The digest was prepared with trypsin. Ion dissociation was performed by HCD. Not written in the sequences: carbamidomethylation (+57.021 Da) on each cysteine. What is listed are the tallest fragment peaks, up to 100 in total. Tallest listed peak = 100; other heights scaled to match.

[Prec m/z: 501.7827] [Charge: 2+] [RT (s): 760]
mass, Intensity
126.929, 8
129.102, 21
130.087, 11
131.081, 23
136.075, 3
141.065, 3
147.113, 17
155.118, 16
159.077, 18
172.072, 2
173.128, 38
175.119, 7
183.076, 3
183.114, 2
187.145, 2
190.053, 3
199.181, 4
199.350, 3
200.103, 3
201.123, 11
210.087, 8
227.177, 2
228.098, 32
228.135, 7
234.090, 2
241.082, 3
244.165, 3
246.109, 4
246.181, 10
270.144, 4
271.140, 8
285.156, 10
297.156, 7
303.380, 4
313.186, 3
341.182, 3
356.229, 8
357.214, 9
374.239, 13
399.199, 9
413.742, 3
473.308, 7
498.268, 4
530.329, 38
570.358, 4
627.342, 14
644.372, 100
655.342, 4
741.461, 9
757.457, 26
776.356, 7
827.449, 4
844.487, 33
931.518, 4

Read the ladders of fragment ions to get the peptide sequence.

The neutral mass is 1001.551 Da for the 2+ precursor at m/z 501.7827.

y ions in order from the C-terminus, measured from water plus a proton (19.018):
y1 147.113: +128.095 = K
y2 246.181: +99.068 = V
y3 374.239: +128.058 = Q
y4 473.308: +99.069 = V
y5 530.329: +57.021 = G
y6 644.372: +114.043 = N
y7 757.457: +113.085 = L/I
y8 844.487: +87.030 = S
y9 931.518: +87.031 = S
Whole peptide (MH+) minus the last y ion: 71.04 = A

b series, read from the N-terminus, starting from a proton (1.007):
b2 159.077: +158.070 = a mass that would fit A + S, or G + T
b3 246.109: +87.032 = S

The peptide ASSINGVQVK is the match, with a theoretical mass of 1001.551 Da. The steps do not tell L from I, so the letters chosen there are not shown by the ladders.

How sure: almost certain, 99%
What each peak is: {"147.113": "y1", "246.181": "y2", "374.239": "y3", "473.308": "y4", "530.329": "y5", "644.372": "y6", "757.457": "y7", "844.487": "y8", "931.518": "y9", "159.077": "b2", "246.109": "b3", "129.102": "y1-H2O", "130.087": "y1-NH3", "356.229": "y3-H2O", "357.214": "y3-NH3", "627.342": "y6-NH3", "413.742": "y8-H2O(2+)", "141.065": "b2-H2O", "228.098": "b3-H2O", "341.182": "b4-H2O", "131.081": "a2", "172.072": "NG internal", "173.128": "SI-CO internal", "183.114": "SI-H2O internal", "201.123": "SI internal", "228.135": "IN internal", "271.140": "NGV internal", "285.156": "ING internal", "399.199": "NGVQ internal"}